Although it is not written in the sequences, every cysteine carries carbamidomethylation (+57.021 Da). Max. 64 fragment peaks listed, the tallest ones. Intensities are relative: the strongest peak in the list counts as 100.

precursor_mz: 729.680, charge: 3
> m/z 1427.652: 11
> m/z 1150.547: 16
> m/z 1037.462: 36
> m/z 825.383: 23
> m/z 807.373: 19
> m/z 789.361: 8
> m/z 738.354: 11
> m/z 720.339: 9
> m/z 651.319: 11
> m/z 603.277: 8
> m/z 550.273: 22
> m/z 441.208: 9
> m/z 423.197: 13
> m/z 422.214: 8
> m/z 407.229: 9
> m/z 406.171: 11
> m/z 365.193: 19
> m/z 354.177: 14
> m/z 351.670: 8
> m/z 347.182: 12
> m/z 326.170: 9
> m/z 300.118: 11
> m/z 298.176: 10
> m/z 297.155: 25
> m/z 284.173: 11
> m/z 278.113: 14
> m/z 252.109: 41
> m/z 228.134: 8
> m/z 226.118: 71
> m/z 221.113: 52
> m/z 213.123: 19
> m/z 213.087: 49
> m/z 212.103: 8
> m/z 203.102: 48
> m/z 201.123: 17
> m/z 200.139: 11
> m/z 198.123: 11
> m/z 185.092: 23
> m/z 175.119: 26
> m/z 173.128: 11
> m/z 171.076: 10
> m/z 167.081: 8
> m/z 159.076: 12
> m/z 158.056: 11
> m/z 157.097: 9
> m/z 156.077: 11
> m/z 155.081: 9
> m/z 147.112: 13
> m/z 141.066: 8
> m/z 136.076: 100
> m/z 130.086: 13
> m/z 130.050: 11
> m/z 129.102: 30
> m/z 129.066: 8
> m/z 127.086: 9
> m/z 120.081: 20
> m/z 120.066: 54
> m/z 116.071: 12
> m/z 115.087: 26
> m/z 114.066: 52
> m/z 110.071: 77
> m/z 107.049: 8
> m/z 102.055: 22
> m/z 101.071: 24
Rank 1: HNIGQTSSPDIYNPQAGSVTT - 99%
Modified residues: none
Backbone bonds with an ion: 12 of 20
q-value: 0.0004
Precursor neutral mass: 2186.018 Da
Cleavage: one end was not made by the enzyme
Residues the ladder does not order: H1-N2, P9-D10, Y12-N13, P14-V19
Annotation: y1 at 120.066, y2 at 221.113, b2 at 252.109, b3 at 365.193, b4 at 422.214, b5 at 550.273, b6 at 651.319, b7 at 738.354, b8 at 825.383, b10 at 1037.462, b11 at 1150.547, b13 at 1427.652, y1-H2O at 102.055, y2-H2O at 203.102, b3-H2O at 347.182, b7-H2O at 720.339, b8-H2O at 807.373, int. AG at 129.066, int. SP-CO at 157.097, int. SP-H2O at 167.081, int. VT-CO at 173.128, int. SP at 185.092, int. PQ-CO at 198.123, int. NI-CO at 200.139, int. VT at 201.123, int. NP at 212.103, int. PD at 213.087, int. PQ at 226.118, int. NI at 228.134, int. YN at 278.113, int. PQA at 297.155, int. SPD at 300.118, int. PDI at 326.170, int. PQAG at 354.177, int. PQAGS at 441.208, int. PDIYN at 603.277, imm Q at 101.071, imm H at 110.071, imm Y at 136.076

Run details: Protein digestion was performed with trypsin.